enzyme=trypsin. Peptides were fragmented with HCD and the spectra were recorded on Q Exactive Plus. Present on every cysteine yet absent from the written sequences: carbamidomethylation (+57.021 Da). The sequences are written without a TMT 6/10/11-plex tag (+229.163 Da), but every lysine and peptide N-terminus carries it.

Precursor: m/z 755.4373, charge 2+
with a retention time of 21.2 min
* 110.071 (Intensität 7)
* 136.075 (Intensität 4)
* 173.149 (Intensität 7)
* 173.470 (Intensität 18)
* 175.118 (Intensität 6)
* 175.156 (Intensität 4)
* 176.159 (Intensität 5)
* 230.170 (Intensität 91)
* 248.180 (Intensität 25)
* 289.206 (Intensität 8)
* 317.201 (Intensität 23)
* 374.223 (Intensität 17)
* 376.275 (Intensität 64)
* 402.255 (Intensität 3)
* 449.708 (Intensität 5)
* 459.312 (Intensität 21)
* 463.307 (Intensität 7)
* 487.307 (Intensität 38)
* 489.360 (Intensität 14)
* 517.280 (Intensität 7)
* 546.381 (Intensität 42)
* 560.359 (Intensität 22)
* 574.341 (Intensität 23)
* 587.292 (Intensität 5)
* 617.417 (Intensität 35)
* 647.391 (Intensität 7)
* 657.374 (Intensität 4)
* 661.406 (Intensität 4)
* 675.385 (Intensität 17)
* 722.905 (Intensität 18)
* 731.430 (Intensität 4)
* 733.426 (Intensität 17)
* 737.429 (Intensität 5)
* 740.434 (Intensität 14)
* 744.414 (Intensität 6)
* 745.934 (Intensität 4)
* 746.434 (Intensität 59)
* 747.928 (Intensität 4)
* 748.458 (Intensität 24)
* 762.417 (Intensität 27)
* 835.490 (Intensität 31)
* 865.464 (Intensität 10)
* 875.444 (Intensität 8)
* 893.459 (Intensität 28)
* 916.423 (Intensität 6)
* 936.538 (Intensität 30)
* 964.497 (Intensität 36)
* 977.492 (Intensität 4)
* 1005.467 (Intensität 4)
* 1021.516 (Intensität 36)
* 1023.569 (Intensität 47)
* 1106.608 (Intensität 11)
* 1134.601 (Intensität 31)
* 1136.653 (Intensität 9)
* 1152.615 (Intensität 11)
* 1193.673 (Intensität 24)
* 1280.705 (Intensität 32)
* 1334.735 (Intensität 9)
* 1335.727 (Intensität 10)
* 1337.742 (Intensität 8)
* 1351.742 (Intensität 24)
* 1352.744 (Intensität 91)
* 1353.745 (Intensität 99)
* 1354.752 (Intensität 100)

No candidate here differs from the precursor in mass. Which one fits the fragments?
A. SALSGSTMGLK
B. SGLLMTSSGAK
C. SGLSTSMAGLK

It's C: SGLSTSMAGLK. b and y ions matched to peaks: 8 for A, 9 for B and 20 for C.

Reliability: secure, 99%
Matched peaks: [(376.275, "y1"), (489.360, "y2"), (546.381, "y3"), (617.417, "y4"), (748.458, "y5"), (835.490, "y6"), (936.538, "y7"), (1023.569, "y8"), (1136.653, "y9"), (1193.673, "y10"), (317.201, "b1"), (374.223, "b2"), (487.307, "b3"), (574.341, "b4"), (675.385, "b5"), (762.417, "b6"), (893.459, "b7"), (964.497, "b8"), (1021.516, "b9"), (1134.601, "b10"), (731.430, "y5-NH3"), (657.374, "b5-H2O"), (744.414, "b6-H2O"), (875.444, "b7-H2O"), (289.206, "a1"), (459.312, "a3"), (647.391, "a5"), (865.464, "a7"), (1106.608, "a10"), (746.434, "prec-H2O++"), (230.170, "whole tag")]